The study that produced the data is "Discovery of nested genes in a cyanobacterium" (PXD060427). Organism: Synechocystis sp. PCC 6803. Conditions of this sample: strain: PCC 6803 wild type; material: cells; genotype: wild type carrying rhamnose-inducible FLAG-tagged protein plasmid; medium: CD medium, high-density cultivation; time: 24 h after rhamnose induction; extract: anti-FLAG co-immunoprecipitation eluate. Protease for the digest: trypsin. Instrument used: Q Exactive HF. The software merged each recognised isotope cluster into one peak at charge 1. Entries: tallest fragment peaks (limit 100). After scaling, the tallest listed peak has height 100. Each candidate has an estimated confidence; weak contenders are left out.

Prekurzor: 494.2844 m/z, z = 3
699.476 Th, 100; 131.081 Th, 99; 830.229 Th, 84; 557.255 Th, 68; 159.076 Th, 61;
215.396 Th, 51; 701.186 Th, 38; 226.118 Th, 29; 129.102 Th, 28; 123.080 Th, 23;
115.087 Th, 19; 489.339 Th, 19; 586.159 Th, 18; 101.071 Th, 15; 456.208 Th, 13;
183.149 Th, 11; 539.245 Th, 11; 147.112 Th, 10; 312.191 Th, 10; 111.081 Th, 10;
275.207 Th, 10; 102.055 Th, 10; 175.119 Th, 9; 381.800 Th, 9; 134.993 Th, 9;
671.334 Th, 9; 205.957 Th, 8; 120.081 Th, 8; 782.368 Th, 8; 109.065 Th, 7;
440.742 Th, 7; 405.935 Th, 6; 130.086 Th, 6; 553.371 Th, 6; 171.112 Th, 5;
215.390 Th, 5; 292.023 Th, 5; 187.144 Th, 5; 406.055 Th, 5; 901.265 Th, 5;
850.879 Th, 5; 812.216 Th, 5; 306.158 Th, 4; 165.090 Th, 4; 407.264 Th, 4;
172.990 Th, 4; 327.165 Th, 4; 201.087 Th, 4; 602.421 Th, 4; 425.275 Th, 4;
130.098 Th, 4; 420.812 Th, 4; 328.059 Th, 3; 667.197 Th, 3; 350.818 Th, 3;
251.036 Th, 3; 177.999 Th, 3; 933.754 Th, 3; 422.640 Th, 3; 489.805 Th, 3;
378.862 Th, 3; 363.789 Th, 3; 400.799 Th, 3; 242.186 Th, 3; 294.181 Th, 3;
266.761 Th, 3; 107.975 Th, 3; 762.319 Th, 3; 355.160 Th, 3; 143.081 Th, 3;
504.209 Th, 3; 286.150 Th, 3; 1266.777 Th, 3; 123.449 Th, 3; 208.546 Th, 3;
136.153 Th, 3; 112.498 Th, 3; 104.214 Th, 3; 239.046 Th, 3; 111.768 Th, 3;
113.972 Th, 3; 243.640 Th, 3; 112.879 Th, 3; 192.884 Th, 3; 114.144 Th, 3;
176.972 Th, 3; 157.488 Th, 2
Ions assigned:
699.476 y6
557.255 b5
129.102 y1-H2O
489.339 y4
101.071 imm Q
456.208 b4
539.245 b5-H2O
147.112 y1
312.191 internal PLT
275.207 y2
102.055 imm E
782.368 b7
130.086 y1-NH3
553.371 internal PLTLK
171.112 a2
327.165 b3
602.421 y5
425.275 internal PLTL
294.181 internal PLT-H2O
355.160 internal PQE
Candidate: TPQETPQPLTLKK
Posterior probability: 99%
Elemental formula: C66H113N17O21
Error: +1.1 ppm
Backbone bonds with an ion: 8 of 12
Protein's organism: Synechocystis sp.
Observed mass: 1479.831 Da
Order taken from the database: T1-Q3, P6-Q7, T10-L11